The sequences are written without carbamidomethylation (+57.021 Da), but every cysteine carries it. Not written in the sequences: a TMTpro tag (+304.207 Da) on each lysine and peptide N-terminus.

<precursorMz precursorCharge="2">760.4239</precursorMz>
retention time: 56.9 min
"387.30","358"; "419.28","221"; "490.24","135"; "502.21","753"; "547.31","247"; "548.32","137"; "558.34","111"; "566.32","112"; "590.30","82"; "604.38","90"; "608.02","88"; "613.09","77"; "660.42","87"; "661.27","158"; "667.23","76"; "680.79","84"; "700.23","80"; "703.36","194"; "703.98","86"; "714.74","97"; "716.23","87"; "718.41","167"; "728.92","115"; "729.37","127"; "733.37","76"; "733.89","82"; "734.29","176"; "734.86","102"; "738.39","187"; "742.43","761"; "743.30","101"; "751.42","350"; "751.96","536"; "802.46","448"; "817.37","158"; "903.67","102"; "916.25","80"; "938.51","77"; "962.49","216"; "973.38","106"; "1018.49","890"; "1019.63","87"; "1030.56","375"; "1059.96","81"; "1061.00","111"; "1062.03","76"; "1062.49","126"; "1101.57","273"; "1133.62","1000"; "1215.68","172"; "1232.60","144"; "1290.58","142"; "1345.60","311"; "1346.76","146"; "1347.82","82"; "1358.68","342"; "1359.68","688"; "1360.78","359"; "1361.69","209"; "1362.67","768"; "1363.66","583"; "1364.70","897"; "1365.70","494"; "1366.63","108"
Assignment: NAGGVVTDDVIR [firm, 99%]
Calculated monoisotopic mass: 1518.8327 Da; Precursor mass error: +0.4 ppm; Matched intensity: 42%; Cleavages seen: 10 of 11; Order not fixed by the main ion series: T7-D8
Assignments: 387.30 is y3 | 419.28 is b1 | 490.24 is b2 | 502.21 is y4 | 547.31 is b3 | 604.38 is b4 | 703.36 is b5 | 718.41 is y6 | 751.42 is parent-H2O(2+) | 802.46 is b6 | 817.37 is y7 | 973.38 is y9 | 1018.49 is b8 | 1019.63 is b8 isotope | 1030.56 is y10 | 1101.57 is y11 | 1133.62 is b9 | 1215.68 is b10-NH3 | 1232.60 is b10 | 1345.60 is b11 | 1346.76 is b11 isotope

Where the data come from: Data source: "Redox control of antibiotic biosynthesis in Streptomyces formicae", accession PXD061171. The sample derives from Streptomyces formicae. Recorded for this sample: material: whole-cell biomass; medium: SFM agar; time: 5 days growth. The protease used was trypsin. Spectra were acquired by CID fragmentation; the instrument was Orbitrap Eclipse. Expect fragment mass errors of up to 0.5 m/z.